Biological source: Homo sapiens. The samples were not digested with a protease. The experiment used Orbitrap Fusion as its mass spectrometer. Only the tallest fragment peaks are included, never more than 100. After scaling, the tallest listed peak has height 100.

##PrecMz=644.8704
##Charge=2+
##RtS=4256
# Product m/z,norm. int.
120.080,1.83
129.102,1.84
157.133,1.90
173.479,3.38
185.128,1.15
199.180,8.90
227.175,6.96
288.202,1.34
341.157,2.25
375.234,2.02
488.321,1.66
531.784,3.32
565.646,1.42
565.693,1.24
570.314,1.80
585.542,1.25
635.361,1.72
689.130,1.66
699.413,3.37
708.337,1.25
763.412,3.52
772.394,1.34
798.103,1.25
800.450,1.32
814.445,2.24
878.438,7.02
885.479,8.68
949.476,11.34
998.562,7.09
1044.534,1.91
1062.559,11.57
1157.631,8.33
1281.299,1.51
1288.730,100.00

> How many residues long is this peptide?
A total of 11 residues.

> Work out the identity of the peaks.
y2 +RI 288.202, y3 +S 375.234, y4 +I 488.321, y6 +QM(ox) 763.412, y7 +D 878.438, y8 +A 949.476, y9 +L 1062.559, y9 2+ 531.784, b2 +LL 227.175, b10 1157.631, y6-CH4SO 699.413, y7-CH4SO 814.445, y8-CH4SO 885.479, y9-CH4SO 998.562, b10-H2O 2+ 570.314, a2 199.180, p 1288.730

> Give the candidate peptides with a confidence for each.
{"LLLADQM(ox)ISRI": 0.99}

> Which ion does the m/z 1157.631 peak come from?
The peak at m/z 1157.631 is the ion b10, which here means the first 10 residues (LLLADQMISR), charge 1+.